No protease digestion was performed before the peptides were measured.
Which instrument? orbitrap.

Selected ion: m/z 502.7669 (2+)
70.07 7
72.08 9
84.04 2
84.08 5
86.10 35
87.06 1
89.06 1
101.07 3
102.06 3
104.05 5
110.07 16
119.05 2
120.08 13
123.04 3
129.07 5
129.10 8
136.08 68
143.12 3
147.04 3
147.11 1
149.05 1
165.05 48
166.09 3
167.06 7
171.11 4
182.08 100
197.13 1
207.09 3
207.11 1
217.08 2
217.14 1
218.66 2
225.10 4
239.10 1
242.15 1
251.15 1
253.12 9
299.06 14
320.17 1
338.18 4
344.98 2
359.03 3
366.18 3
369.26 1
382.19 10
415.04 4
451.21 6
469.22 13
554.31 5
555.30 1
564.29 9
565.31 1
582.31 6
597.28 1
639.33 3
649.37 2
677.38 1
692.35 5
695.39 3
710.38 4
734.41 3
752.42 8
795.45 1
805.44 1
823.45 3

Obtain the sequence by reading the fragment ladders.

A neutral mass of 1003.519 Da follows from the precursor at m/z 502.7669 with charge 2+.

b ladder, starting at 1.007 for a proton, read from the N-terminus:
b(n) 382.19: +381.18 = a stretch that the mass alone does not identify
b(n) 469.22: +87.03 = S
b(n) 582.31: +113.09 = L/I
b(n) 695.39: +113.08 = L/I
b(n) 752.42: +57.03 = G
b(n) 823.45: +71.03 = A
Interval from the last b ion to the full peptide (MH+ less H2O): 163.07 = Y

These singly charged ions give only part of the sequence: (381.18 Da)SLLGAY. Any L could be I.

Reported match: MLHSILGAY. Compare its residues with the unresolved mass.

381.18: MLH, 381.183 by calculation
Whole peptide: calculated 1003.516 Da, measured 1003.519.

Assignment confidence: confident
Annotation:
- 86.10: imm. L/I
- 101.07: internal GA-CO
- 104.05: imm. M
- 110.07: imm. H
- 129.07: internal GA
- 136.08: imm. Y
- 143.12: internal LG-CO
- 171.11: internal LG
- 182.08: y1+
- 207.09: internal HS-H2O
- 217.14: a2+
- 225.10: internal HS
- 242.15: internal LGA
- 251.15: internal LH
- 253.12: y2+
- 320.17: internal LHS-H2O
- 338.18: internal LHS
- 382.19: b3+
- 451.21: b4-H2O+
- 469.22: b4+
- 554.31: a5+
- 564.29: b5-H2O+
- 582.31: b5+
- 677.38: b6-H2O+
- 695.39: b6+
- 734.41: b7-H2O+
- 752.42: b7+
- 795.45: a8+
- 805.44: b8-H2O+
- 823.45: b8+